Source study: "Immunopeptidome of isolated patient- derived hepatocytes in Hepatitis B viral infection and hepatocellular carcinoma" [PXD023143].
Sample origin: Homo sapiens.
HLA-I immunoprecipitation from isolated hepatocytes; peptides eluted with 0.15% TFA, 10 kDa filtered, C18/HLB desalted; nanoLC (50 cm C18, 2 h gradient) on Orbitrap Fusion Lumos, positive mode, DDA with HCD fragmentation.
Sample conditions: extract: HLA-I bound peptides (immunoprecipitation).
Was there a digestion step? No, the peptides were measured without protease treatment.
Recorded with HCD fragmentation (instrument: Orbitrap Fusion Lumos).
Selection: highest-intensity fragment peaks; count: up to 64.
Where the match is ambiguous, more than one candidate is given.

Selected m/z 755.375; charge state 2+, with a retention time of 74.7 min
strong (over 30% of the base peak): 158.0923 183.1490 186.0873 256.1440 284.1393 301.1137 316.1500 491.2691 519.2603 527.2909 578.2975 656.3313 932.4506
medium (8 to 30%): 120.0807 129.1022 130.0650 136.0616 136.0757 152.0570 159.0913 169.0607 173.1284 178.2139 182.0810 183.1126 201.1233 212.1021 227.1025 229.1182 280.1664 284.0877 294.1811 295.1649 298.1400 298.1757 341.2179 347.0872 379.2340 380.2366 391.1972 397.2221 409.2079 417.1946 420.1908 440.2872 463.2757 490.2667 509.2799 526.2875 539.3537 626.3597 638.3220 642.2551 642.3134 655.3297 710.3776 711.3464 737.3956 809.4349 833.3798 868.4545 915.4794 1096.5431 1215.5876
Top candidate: NADISGM[Oxidation]KVPWLY
Match confidence: almost certain
Mods: oxidation on M7
Formula: C69H104N16O20S
Monoisotopic mass: 1508.7334 Da
Explained intensity: 39%
Stretches of unproven order: N1-A2, S5-K8, P10-W11
Fragment assignments: immonium Y 136.08; a2 158.09; immonium W 159.09; b2-NH3 169.06; y1 182.08; b2 186.09; b3-NH3 284.09; y2 295.16; internal DIS-H2O 298.14; b3 301.11; internal DIS 316.15; internal PWL 397.22; b8^2 417.19; internal SGM[Oxidation]K 420.19; y4 578.30; b8 833.38; b9-CH4SO 868.45; b9 932.45; y9 1096.54; b11 1215.59